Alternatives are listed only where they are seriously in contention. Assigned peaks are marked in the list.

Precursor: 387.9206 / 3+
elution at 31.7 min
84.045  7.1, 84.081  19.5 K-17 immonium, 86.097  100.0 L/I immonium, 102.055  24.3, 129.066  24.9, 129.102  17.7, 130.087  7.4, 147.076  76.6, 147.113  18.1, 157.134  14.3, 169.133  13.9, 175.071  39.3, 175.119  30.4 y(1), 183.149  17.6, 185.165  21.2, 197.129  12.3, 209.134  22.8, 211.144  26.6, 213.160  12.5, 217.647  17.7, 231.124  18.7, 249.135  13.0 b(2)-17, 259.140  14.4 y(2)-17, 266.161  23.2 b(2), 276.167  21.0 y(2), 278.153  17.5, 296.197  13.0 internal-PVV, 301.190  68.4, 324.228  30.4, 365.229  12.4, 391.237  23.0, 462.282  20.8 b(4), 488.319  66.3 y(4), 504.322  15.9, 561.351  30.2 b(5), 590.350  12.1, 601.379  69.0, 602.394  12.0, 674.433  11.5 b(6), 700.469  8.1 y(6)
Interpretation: KHPVVLVLTR (prob. 0.99)
Modified residues: none
Elemental formula: C54H96N16O12
Mass error: +0.5 ppm
Intensity explained: 36%
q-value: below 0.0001
Observed mass: 1160.740 Da

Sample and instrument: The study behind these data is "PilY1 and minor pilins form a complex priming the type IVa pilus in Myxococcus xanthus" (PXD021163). Taxon: Myxococcus xanthus DK 1622. Recorded for this sample: strain: DK1622 derivative. Peptides were produced with trypsin as the protease. Data were collected on Q Exactive.